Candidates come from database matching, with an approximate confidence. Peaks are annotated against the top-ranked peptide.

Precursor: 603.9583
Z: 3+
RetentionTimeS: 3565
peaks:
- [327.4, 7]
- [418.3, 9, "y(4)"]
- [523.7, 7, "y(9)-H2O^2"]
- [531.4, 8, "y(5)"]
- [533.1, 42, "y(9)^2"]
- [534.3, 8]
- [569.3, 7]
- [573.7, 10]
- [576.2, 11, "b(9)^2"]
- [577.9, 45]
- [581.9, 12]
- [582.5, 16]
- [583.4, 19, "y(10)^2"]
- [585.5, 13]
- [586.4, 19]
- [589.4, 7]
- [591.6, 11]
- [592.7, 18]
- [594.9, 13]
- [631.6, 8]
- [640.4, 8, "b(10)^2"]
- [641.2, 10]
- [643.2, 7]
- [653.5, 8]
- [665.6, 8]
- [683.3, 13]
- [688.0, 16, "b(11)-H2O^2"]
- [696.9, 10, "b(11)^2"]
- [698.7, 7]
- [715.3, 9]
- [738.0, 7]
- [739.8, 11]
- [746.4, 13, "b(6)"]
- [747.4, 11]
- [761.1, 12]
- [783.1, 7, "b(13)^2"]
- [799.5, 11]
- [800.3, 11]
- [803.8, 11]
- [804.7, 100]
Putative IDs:
* (+57.02)-GKWSETPC(+57.02)FEIATAR 0.20
* GK(+57.02)WSETPC(+57.02)FEIATAR 0.10
* GKWSE(+57.02)TPC(+57.02)FEIATAR 0.05
* none of these 0.65

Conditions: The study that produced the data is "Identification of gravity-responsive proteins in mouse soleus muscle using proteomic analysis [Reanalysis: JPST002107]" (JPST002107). Material from Mus musculus was analysed. Experimental condition: strain: C57BL/6J; material: soleus muscle; treatment: hypergravity. Cleaved with trypsin. Spectrometer: LTQ Orbitrap Elite. Fragments were measured at unit resolution, so match them within 0.5 m/z.